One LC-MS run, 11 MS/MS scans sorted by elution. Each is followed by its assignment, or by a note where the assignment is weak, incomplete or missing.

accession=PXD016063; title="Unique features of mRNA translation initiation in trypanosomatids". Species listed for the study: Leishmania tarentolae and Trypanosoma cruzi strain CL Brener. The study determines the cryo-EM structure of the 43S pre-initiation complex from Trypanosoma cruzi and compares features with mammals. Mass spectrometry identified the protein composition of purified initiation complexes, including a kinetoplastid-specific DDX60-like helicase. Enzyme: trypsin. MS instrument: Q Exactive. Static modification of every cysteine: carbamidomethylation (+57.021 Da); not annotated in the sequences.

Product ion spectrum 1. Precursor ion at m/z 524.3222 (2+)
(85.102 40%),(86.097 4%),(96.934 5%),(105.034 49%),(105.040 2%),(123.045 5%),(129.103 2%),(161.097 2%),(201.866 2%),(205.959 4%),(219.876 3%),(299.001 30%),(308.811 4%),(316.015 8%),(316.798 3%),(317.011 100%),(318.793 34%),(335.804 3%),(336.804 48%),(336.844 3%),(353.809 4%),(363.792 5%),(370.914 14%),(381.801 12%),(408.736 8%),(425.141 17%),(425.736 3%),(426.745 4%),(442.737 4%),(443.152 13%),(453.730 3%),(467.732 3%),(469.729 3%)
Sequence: no confident match

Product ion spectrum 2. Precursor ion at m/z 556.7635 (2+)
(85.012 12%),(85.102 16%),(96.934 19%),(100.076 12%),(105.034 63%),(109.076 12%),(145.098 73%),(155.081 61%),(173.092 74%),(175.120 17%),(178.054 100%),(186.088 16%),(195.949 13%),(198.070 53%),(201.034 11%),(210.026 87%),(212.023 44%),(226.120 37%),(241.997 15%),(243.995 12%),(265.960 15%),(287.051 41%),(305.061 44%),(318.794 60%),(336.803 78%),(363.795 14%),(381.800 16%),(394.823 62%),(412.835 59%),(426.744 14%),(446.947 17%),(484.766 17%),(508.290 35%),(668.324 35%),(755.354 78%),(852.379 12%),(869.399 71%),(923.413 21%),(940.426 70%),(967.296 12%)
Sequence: unassigned

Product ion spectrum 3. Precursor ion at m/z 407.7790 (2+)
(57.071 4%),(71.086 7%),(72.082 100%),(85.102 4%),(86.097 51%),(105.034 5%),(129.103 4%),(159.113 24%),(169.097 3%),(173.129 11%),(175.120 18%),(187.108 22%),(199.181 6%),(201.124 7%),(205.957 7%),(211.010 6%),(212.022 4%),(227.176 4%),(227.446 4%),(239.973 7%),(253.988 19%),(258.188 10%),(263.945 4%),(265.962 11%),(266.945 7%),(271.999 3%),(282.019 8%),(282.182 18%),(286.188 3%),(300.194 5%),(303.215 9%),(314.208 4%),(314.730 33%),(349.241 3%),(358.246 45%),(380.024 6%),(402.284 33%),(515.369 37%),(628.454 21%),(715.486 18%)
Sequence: VSLLVKR, probability 90%
Fragment annotation:
ion	m/z
y1 +R	175.120
y2 +K	303.215
y3 +V	402.284
y4 +L	515.369
y4++	258.188
y5 +L	628.454
y5++	314.730
y6 +S	715.486
y6++	358.246
b2 +VS	187.108
b3 +L	300.194
y2-NH3	286.188
y6-H2O++	349.241
b2-H2O	169.097
b3-H2O	282.182
a2	159.113
internal-SL-CO	173.129
internal-LL-CO	199.181
internal-SL	201.124
internal-LL	227.176
internal-SLL	314.208
V immonium	72.082
L/I immonium	86.097

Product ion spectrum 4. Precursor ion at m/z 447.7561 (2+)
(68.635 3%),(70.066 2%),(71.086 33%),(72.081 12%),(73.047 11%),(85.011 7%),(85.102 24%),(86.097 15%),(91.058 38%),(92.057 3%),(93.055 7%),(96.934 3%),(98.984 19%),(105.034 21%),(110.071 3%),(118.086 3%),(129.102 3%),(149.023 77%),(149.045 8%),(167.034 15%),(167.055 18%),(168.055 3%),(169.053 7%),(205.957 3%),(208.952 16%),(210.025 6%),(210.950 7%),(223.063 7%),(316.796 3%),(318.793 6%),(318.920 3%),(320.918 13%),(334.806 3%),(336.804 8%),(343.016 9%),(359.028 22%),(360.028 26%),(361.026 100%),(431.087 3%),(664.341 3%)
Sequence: ISSHAPAIV, probability 40%
Fragment annotation:
ion	m/z
y1 +V	118.086
b7	664.341
P immonium	70.066
V immonium	72.081
L/I immonium	86.097
H immonium	110.071

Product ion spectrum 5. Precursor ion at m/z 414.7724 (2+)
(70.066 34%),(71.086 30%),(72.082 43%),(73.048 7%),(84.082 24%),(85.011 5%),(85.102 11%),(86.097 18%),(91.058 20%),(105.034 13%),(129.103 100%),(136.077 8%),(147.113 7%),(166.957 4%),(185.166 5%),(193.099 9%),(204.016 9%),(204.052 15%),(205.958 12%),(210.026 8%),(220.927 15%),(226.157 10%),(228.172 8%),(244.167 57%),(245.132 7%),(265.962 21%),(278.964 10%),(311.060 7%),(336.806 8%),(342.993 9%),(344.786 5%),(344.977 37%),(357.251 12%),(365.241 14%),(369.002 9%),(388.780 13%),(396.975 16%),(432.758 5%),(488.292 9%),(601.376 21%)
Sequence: VKIMLPK, probability 95%
Fragment annotation:
ion	m/z
y1 +K	147.113
y2 +P	244.167
y3 +L	357.251
y4 +M	488.292
y5 +I	601.376
y6++ +K	365.241
b2 +VK	228.172
y1-H2O	129.103
y2-H2O	226.157
P immonium	70.066
V immonium	72.082
K-NH3 immonium	84.082
L/I immonium	86.097

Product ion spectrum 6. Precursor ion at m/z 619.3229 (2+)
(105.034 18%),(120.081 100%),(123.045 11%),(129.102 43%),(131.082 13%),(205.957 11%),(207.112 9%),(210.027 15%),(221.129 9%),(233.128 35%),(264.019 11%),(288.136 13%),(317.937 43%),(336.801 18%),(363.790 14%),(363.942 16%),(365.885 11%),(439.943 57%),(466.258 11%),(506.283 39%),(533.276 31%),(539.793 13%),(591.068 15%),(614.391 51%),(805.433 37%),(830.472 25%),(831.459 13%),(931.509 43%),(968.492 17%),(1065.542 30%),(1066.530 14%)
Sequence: TAPYGELPHPR, probability 80%
Fragment annotation:
ion	m/z
y4	506.283
y7 +GEL	805.433
y8 +Y	968.492
y9 +P	1065.542
y9++	533.276

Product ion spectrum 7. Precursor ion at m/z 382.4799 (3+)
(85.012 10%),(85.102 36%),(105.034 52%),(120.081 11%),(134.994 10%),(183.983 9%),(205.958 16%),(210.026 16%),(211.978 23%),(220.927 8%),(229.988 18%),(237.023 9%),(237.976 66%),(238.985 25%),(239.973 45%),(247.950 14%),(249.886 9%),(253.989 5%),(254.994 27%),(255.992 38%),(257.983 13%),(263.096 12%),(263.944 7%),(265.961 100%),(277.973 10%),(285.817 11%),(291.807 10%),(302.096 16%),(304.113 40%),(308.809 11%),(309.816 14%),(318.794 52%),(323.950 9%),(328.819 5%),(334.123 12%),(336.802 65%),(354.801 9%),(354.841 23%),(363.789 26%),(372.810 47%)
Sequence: not identified

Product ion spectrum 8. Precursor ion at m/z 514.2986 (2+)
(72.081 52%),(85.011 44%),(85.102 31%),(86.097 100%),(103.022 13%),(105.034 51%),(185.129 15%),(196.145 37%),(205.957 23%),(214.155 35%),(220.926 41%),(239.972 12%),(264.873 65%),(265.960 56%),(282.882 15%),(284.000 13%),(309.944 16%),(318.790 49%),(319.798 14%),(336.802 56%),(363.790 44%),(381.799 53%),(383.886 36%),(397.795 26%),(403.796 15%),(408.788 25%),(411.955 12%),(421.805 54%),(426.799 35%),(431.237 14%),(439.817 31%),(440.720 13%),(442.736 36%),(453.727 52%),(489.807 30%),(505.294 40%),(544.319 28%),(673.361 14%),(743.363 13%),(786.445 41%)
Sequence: QLLEIQQR, probability 80%
Fragment annotation:
ion	m/z
y3 +QQR	431.237
y4 +I	544.319
y5 +E	673.361
y6 +L	786.445
a2	214.155
parent-H2O++	505.294
L/I immonium	86.097

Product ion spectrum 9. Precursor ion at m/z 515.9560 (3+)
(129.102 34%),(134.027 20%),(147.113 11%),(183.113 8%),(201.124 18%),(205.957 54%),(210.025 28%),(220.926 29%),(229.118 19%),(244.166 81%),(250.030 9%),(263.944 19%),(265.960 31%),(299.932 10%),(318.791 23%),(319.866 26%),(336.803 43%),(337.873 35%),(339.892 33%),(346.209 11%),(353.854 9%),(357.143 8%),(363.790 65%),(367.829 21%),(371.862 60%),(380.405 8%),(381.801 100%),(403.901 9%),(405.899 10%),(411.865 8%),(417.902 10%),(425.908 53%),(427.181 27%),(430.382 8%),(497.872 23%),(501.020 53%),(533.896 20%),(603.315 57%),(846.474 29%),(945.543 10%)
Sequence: IDTSAIVPYKVDPK, probability 85%
Fragment annotation:
ion	m/z
y1 +K	147.113
y2 +P	244.166
y7	846.474
y8 +V	945.543
b2 +ID	229.118
y1-H2O	129.102
a2	201.124

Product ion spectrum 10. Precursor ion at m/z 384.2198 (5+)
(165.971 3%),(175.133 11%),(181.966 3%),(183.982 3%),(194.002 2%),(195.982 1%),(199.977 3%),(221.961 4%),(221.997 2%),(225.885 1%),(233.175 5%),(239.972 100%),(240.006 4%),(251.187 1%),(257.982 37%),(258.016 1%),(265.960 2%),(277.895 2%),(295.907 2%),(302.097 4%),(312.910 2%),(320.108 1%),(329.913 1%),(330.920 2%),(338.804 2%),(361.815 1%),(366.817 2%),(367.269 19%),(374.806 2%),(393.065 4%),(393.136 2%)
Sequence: none found

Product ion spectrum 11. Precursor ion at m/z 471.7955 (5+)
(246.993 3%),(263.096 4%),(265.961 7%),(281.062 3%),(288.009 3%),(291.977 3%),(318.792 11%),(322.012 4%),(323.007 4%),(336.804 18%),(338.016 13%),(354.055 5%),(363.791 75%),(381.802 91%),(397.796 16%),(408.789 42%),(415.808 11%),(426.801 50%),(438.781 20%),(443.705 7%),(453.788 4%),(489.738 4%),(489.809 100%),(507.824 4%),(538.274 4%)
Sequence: no reliable match